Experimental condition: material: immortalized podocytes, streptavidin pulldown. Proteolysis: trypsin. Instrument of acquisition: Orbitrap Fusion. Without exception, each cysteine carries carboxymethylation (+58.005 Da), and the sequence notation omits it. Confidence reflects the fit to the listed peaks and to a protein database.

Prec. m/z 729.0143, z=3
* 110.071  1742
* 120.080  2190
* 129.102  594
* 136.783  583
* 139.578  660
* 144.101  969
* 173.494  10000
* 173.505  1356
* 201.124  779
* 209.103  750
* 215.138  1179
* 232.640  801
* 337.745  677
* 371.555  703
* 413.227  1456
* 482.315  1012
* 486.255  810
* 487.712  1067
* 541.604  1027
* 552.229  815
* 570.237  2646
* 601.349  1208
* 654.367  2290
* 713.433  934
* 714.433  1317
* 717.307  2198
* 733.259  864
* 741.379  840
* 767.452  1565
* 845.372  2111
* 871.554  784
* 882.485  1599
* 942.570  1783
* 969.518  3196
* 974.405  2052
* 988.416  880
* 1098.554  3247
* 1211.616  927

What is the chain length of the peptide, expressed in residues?
It contains 18 residues.

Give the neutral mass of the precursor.
Take the m/z, subtract 1.00728, multiply what remains by 3, and you get 2184.021 Da.

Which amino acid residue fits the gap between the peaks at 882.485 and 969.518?
The residue mass of serine (S) is 87.032, which matches the gap of 87.033.

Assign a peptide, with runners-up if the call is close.
#1 HACSLFQELESDIQLTHR, 0.99

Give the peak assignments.
1098.554 (y9), 969.518 (y8), 570.237 (b5), 654.367 (y5), 717.307 (b6), 120.080 (imm. F), 845.372 (b7), 974.405 (b8), 110.071 (imm. H), 882.485 (y7), 767.452 (y6), 413.227 (y3), 215.138 (internal LT), 487.712 (b8 2+), 1211.616 (y10), 552.229 (b5-H2O), 201.124 (internal SL), 209.103 (b2)

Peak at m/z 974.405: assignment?
Assignment for m/z 974.405: b8, i.e. the first 8 residues (HACSLFQE), charge 1+.

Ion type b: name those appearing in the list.
b2, b5, b6, b7 and b8.